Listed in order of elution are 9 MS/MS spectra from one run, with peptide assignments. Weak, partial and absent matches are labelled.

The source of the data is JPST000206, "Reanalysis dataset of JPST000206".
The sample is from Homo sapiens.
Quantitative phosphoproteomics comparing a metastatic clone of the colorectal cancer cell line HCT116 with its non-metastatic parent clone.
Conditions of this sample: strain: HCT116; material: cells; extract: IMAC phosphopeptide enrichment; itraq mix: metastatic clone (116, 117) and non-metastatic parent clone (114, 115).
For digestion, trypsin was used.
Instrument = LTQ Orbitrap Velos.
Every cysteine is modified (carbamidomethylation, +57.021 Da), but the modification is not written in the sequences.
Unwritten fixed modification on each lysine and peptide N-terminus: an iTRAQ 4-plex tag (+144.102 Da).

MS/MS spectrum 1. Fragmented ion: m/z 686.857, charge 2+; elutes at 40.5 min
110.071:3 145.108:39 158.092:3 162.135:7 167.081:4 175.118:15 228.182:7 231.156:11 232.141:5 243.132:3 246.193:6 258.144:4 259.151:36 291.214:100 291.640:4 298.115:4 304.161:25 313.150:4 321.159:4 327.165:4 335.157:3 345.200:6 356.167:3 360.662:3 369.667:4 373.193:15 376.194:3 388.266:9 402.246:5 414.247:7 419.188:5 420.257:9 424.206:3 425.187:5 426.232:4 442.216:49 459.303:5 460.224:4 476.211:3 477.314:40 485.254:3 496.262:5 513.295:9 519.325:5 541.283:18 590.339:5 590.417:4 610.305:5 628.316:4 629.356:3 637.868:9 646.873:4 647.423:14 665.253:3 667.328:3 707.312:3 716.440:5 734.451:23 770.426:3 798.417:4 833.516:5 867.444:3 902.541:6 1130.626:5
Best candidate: NNS(ph)VSGLSVK [99%]
Matched peaks: [(291.21, "y1 +K"), (477.31, "y3 +SV"), (647.42, "y5 +GL"), (734.45, "y6 +S"), (833.52, "y7 +V"), (259.15, "b1 +N"), (373.19, "b2 +N"), (459.30, "y3-H2O"), (716.44, "y6-H2O"), (902.54, "y8-H3PO4"), (356.17, "b2-NH3"), (442.22, "b3-H3PO4"), (541.28, "b4-H3PO4"), (628.32, "b5-H3PO4"), (798.42, "b7-H3PO4"), (231.16, "a1"), (345.20, "a2"), (637.87, "parent-H3PO4++"), (258.14, "int(SGL)"), (145.11, "cleaved tag")]

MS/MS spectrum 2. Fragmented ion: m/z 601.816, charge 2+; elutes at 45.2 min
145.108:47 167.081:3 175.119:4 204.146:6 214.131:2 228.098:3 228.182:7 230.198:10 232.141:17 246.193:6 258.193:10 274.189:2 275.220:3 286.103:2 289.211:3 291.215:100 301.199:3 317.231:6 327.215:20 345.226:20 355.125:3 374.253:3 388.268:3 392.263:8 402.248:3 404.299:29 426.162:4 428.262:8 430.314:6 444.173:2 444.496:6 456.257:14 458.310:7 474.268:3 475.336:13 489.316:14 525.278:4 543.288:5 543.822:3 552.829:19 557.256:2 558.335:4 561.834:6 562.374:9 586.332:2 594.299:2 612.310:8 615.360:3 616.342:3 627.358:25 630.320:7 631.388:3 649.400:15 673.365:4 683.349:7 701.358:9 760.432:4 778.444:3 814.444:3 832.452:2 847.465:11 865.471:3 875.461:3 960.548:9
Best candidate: LS(ph)ESSALK [95%]
Matched peaks: [(291.22, "y1 +K"), (404.30, "y2 +L"), (475.34, "y3 +A"), (649.40, "y5 +SS"), (778.44, "y6 +E"), (258.19, "b1 +L"), (274.19, "y1-NH3"), (458.31, "y3-NH3"), (631.39, "y5-H2O"), (760.43, "y6-H2O"), (847.47, "y7-H3PO4"), (327.22, "b2-H3PO4"), (456.26, "b3-H3PO4"), (543.29, "b4-H3PO4"), (630.32, "b5-H3PO4"), (701.36, "b6-H3PO4"), (814.44, "b7-H3PO4"), (230.20, "a1"), (552.83, "parent-H3PO4++"), (145.11, "cleaved tag")]

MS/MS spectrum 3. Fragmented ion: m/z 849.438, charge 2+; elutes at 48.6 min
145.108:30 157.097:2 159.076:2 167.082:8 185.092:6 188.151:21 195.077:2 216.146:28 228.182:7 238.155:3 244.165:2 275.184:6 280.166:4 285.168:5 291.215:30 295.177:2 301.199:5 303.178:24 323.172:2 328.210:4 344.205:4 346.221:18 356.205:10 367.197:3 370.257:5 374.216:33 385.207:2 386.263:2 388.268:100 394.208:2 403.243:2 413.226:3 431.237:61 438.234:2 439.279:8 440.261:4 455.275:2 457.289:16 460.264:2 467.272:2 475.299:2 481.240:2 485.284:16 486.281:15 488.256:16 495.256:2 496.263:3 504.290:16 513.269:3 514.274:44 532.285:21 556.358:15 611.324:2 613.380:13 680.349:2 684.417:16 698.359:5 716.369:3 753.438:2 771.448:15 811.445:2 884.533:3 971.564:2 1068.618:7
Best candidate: ASAGTPSLSAGVS(ph)PK [99%]
Matched peaks: [(291.22, "y1 +K"), (388.27, "y2 +P"), (698.36, "y13++"), (216.15, "b1 +A"), (303.18, "b2 +S"), (374.22, "b3 +A"), (431.24, "b4 +G"), (532.29, "b5 +T"), (716.37, "b7 +PS"), (370.26, "y2-H2O"), (457.29, "y3-H3PO4"), (556.36, "y4-H3PO4"), (613.38, "y5-H3PO4"), (684.42, "y6-H3PO4"), (771.45, "y7-H3PO4"), (884.53, "y8-H3PO4"), (971.56, "y9-H3PO4"), (486.28, "y9-H3PO4++"), (1068.62, "y10-H3PO4"), (285.17, "b2-H2O"), (356.21, "b3-H2O"), (413.23, "b4-H2O"), (514.27, "b5-H2O"), (611.32, "b6-H2O"), (811.45, "b8-H2O"), (188.15, "a1"), (275.18, "a2"), (346.22, "a3"), (403.24, "a4"), (504.29, "a5"), (157.10, "int(GV)"), (159.08, "int(SA)"), (167.08, "int(PS-H2O)"), (185.09, "int(PS)"), (385.21, "int(PSLS)"), (513.27, "int(PSLSAG)"), (145.11, "cleaved tag")]

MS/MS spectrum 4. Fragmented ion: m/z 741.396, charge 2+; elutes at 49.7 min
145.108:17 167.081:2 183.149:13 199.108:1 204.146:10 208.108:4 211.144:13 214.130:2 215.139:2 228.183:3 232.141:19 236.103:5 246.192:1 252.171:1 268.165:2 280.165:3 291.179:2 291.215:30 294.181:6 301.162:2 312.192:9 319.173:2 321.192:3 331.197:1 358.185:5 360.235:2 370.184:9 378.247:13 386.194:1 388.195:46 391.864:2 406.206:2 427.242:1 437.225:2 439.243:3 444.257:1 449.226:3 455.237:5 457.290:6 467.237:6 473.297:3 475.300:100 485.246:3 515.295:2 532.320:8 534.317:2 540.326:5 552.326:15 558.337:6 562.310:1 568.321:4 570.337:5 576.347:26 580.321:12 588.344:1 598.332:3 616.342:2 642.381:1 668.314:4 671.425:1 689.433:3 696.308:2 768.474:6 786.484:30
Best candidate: SSS(ph)PIPLTPSK [98%]
Matched peaks: [(291.22, "y1 +K"), (378.25, "y2 +S"), (475.30, "y3 +P"), (576.35, "y4 +T"), (689.43, "y5 +L"), (786.48, "y6 +P"), (232.14, "b1 +S"), (319.17, "b2 +S"), (696.31, "b5 +S(ph)PI"), (360.24, "y2-H2O"), (457.29, "y3-H2O"), (558.34, "y4-H2O"), (671.43, "y5-H2O"), (768.47, "y6-H2O"), (301.16, "b2-H2O"), (388.20, "b3-H3PO4"), (485.25, "b4-H3PO4"), (598.33, "b5-H3PO4"), (204.15, "a1"), (291.18, "a2"), (668.31, "a5"), (183.15, "int(PI-CO)"), (199.11, "int(TP)"), (211.14, "int(PI)"), (215.14, "int(LT)"), (294.18, "int(PLT-H2O)"), (312.19, "int(PLT)"), (145.11, "cleaved tag")]

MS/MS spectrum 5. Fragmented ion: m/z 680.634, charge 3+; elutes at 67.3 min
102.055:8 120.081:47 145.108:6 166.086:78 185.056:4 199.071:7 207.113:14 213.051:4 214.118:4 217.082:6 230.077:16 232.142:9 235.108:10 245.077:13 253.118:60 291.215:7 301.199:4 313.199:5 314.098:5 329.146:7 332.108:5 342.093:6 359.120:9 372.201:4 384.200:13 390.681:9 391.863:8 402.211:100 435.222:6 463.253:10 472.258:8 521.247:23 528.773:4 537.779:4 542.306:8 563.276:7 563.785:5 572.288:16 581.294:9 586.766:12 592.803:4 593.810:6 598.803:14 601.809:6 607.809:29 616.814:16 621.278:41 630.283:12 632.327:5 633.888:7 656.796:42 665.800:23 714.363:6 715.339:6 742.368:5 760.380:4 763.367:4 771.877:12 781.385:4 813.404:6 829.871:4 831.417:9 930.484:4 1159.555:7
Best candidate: SST(ph)PKGDMSAVNDESF [65%]; SS(ph)TPKGDMSAVNDESF [35%]
Matched peaks (top candidate): [(166.09, "y1 +F"), (253.12, "y2 +S"), (232.14, "b1 +S"), (435.22, "b5++"), (521.25, "b7++ +GD"), (586.77, "b8++ +M"), (630.28, "b9++ +S"), (665.80, "b10++ +A"), (715.34, "b11++ +V"), (829.87, "b13++ +ND"), (235.11, "y2-H2O"), (402.21, "b3-H3PO4"), (472.26, "b7-H3PO4++"), (537.78, "b8-H3PO4++"), (581.29, "b9-H3PO4++"), (621.28, "b9-H2O++"), (616.81, "b10-H3PO4++"), (656.80, "b10-H2O++"), (199.07, "int(ES-H2O)"), (214.12, "int(VN)"), (217.08, "int(ES)"), (230.08, "int(ND)"), (245.08, "int(DE)"), (314.10, "int(DES-H2O)"), (329.15, "int(VND)"), (332.11, "int(DES)"), (359.12, "int(NDE)"), (542.31, "int(PKGD)"), (760.38, "int(PKGDMS)"), (102.06, "imm. E"), (120.08, "imm. F"), (145.11, "cleaved tag")]

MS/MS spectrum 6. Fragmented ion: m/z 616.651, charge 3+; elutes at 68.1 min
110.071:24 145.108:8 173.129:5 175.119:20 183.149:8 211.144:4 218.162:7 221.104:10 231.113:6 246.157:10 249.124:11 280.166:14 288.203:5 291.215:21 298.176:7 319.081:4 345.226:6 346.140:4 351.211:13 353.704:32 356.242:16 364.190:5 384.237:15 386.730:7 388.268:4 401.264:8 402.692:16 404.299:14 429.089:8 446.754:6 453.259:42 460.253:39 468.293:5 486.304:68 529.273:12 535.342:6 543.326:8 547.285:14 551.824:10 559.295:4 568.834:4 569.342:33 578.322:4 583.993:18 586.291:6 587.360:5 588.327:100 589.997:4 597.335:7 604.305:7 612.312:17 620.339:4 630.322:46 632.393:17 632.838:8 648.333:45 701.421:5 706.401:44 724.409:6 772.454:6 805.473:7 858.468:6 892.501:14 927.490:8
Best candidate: TVDSTPLSVHT(ph)PTLR [99%]
Matched peaks: [(175.12, "y1 +R"), (288.20, "y2 +L"), (486.30, "y4 +PT"), (402.69, "y6++ +HT(ph)"), (246.16, "b1 +T"), (345.23, "b2 +V"), (460.25, "b3 +D"), (547.29, "b4 +S"), (648.33, "b5 +T"), (858.47, "b7 +PL"), (468.29, "y4-H2O"), (569.34, "y5-H3PO4"), (706.40, "y6-H3PO4"), (353.70, "y6-H3PO4++"), (805.47, "y7-H3PO4"), (892.50, "y8-H3PO4"), (446.75, "y8-H3PO4++"), (551.82, "y10-H3PO4++"), (529.27, "b4-H2O"), (630.32, "b5-H2O"), (927.49, "b8-H2O"), (632.84, "b11-H3PO4++"), (218.16, "a1"), (620.34, "a5"), (583.99, "parent-H3PO4+++"), (183.15, "int(PL-CO)"), (211.14, "int(PL)"), (280.17, "int(PLS-H2O)"), (298.18, "int(PLS)"), (319.08, "int(HT(ph))"), (110.07, "imm. H"), (145.11, "cleaved tag")]

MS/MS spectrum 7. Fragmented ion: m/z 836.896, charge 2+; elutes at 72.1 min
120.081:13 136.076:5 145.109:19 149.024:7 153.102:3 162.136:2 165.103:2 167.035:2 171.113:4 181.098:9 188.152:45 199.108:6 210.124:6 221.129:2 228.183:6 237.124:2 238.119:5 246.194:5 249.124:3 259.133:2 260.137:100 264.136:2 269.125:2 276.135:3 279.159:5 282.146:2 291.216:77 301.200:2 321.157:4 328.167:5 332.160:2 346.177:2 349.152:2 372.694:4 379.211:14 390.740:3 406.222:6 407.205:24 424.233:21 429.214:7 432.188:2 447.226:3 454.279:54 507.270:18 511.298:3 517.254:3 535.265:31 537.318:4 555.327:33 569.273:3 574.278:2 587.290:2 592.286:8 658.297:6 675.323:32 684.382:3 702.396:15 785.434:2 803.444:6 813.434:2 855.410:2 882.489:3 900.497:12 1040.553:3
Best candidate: DFQGT(ph)PTFTYK [99%]
Matched peaks: [(291.22, "y1 +K"), (454.28, "y2 +Y"), (555.33, "y3 +T"), (702.40, "y4 +F"), (803.44, "y5 +T"), (900.50, "y6 +P"), (260.14, "b1 +D"), (407.21, "b2 +F"), (535.27, "b3 +Q"), (592.29, "b4 +G"), (537.32, "y3-H2O"), (684.38, "y4-H2O"), (785.43, "y5-H2O"), (882.49, "y6-H2O"), (1040.55, "y8-H3PO4"), (517.25, "b3-H2O"), (574.28, "b4-H2O"), (675.32, "b5-H3PO4"), (379.21, "a2"), (507.27, "a3"), (171.11, "int(PT-CO)"), (181.10, "int(PT-H2O)"), (199.11, "int(PT)"), (221.13, "int(TF-CO)"), (249.12, "int(TF)"), (276.14, "int(FQ)"), (328.17, "int(PTF-H2O)"), (346.18, "int(PTF)"), (447.23, "int(PTFT)"), (120.08, "imm. F"), (136.08, "imm. Y"), (145.11, "cleaved tag")]

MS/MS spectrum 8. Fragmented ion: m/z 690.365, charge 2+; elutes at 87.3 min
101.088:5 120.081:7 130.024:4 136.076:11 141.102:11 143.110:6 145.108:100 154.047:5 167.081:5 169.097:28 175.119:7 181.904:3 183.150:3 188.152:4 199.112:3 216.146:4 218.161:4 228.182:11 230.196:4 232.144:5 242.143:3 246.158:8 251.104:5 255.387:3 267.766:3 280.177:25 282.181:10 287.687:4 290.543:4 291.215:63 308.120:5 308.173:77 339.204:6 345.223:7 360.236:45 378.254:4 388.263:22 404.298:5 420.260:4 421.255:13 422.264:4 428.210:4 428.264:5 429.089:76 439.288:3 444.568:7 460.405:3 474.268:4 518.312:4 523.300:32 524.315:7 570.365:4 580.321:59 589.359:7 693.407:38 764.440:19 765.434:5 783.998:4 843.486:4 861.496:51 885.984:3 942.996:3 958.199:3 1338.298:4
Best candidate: YLPALGYS(ph)K [95%]
Matched peaks: [(291.22, "y1 +K"), (308.17, "b1 +Y"), (421.26, "b2 +L"), (518.31, "b3 +P"), (360.24, "y2-H3PO4"), (523.30, "y3-H3PO4"), (580.32, "y4-H3PO4"), (693.41, "y5-H3PO4"), (764.44, "y6-H3PO4"), (861.50, "y7-H3PO4"), (280.18, "a1"), (141.10, "int(PA-CO)"), (169.10, "int(PA)"), (282.18, "int(LPA)"), (339.20, "int(PALG)"), (136.08, "imm. Y"), (145.11, "cleaved tag")]

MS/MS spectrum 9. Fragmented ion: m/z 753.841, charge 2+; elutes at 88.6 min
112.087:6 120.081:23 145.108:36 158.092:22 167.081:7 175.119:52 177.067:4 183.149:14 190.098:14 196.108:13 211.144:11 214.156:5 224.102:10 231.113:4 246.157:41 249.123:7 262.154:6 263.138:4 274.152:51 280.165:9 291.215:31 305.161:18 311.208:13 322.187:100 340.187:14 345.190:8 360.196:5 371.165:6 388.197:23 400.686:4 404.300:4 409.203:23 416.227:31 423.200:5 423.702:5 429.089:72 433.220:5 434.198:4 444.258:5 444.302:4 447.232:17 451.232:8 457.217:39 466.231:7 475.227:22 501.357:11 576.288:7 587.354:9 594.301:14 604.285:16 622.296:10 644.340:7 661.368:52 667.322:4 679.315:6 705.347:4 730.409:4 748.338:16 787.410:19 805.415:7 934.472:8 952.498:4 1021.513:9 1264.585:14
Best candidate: ENSFGS(ph)PLEFR [99%]
Matched peaks: [(175.12, "y1 +R"), (322.19, "y2 +F"), (451.23, "y3 +E"), (661.37, "y5 +PL"), (274.15, "b1 +E"), (388.20, "b2 +N"), (475.23, "b3 +S"), (622.30, "b4 +F"), (679.32, "b5 +G"), (158.09, "y1-NH3"), (305.16, "y2-NH3"), (433.22, "y3-H2O"), (644.34, "y5-NH3"), (787.41, "y7-H3PO4"), (934.47, "y8-H3PO4"), (1021.51, "y9-H3PO4"), (371.17, "b2-NH3"), (457.22, "b3-H2O"), (604.29, "b4-H2O"), (748.34, "b6-H3PO4"), (246.16, "a1"), (360.20, "a2"), (447.23, "a3"), (594.30, "a4"), (183.15, "int(PL-CO)"), (211.14, "int(PL)"), (340.19, "int(PLE)"), (112.09, "imm. R-NH3"), (120.08, "imm. F"), (145.11, "cleaved tag")]